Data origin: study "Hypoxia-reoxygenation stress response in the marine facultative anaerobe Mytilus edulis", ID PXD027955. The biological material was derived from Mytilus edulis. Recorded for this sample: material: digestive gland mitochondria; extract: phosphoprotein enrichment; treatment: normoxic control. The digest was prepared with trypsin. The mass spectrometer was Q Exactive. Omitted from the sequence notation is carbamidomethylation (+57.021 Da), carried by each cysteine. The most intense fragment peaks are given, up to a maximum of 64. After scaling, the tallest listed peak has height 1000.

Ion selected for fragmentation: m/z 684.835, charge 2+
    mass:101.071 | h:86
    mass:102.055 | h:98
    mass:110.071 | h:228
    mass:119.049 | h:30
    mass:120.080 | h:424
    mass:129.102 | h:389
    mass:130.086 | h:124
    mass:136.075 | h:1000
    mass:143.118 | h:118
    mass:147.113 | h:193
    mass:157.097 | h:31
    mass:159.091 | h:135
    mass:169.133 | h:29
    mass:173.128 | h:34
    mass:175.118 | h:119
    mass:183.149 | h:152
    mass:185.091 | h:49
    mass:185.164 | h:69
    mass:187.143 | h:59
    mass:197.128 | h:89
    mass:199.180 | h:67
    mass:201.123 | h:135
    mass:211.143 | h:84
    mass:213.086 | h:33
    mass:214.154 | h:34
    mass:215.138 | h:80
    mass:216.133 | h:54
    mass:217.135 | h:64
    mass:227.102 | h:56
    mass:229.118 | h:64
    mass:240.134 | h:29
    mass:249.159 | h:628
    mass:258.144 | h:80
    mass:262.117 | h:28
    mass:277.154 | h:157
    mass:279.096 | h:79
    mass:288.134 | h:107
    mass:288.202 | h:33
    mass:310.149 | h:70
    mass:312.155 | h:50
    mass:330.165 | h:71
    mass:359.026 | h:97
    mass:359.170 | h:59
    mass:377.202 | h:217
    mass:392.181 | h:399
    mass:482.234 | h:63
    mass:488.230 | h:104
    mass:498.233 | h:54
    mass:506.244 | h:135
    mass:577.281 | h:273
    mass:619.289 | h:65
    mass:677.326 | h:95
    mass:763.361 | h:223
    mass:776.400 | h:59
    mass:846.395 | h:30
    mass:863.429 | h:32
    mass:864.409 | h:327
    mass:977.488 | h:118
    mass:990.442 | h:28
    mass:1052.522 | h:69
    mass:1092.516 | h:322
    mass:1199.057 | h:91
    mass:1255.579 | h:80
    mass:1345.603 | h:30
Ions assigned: 147.113 = y1 +K | 377.202 = y3 +TE | 506.244 = y4 +E | 577.281 = y5 +A | 763.361 = y6 +W | 864.409 = y7 +T | 977.488 = y8 +I | 1092.516 = y9 +D | 1255.579 = y10 +Y | 277.154 = b2 +LY | 392.181 = b3 +D | 863.429 = b7 | 129.102 = y1-H2O | 130.086 = y1-NH3 | 258.144 = y2-H2O | 488.230 = y4-H2O | 846.395 = y7-H2O | 619.289 = y10-H2O^2 | 249.159 = a2 | 187.143 = IT-CO internal | 197.128 = IT-H2O internal | 201.123 = DI-CO internal | 215.138 = IT internal | 229.118 = DI internal | 279.096 = YD internal | 288.134 = TW internal | 312.155 = DIT-H2O internal | 330.165 = DIT internal | 359.170 = TWA internal | 102.055 = immonium E | 136.075 = immonium Y | 159.091 = immonium W
ID: LYDITWAETEK
Confidence in the match: 0.99
Mods: none
Calculated monoisotopic mass: 1367.6609 Da
Matched intensity: 70%
Backbone bonds with an ion: 9 of 10
Protein match: CYP20A (MEDL_27626, A0A8S3RXN7)
Residues: 199-209
Organism: Mytilus edulis